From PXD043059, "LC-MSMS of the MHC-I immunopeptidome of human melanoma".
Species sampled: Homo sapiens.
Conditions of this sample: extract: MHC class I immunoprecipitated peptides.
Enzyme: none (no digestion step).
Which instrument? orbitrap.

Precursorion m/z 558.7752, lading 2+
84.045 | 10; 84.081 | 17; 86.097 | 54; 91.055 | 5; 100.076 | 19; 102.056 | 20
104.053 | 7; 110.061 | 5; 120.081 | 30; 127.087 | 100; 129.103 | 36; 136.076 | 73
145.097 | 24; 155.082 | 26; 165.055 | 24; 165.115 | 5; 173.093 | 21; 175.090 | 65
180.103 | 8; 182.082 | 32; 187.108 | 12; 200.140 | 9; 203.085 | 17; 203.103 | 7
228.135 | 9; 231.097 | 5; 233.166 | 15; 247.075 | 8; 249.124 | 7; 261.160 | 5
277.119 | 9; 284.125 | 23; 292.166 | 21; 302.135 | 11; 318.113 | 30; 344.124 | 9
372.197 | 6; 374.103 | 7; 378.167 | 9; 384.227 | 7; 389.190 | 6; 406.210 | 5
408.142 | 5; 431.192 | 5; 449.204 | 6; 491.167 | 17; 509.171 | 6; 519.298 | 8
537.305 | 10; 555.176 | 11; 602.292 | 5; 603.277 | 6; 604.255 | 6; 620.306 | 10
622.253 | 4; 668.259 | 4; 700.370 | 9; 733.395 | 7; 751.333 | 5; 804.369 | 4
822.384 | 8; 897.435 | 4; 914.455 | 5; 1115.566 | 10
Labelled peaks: 182.08 [y1+ +Y] | 537.31 [y4+ +KNL] | 700.37 [y5+ +Y] | 203.09 [b2+ +AM] | 318.11 [b3+ +D] | 822.38 [b7+] | 519.30 [y4-H2O+] | 897.44 [y7-NH3+] | 804.37 [b7-H2O+] | 175.09 [a2+] | 378.17 [internal DVY] | 406.21 [internal YKN] | 84.08 [K-NH3 immonium] | 86.10 [L/I immonium] | 104.05 [M immonium] | 136.08 [Y immonium]
Candidate: AMDVYKNLY [99%]
Mods: none
Calculated mass: 1115.5321 Da
Precursor error: +3.3 ppm
Backbone bonds with an ion: 6 of 8
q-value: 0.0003
Protein: Eukaryotic translation initiation factor 3 subunit E (EIF3E, P60228)
Location: 54-62
Precursor neutral mass: 1115.536 Da
Stretches of unproven order: A1-M2, K6-N7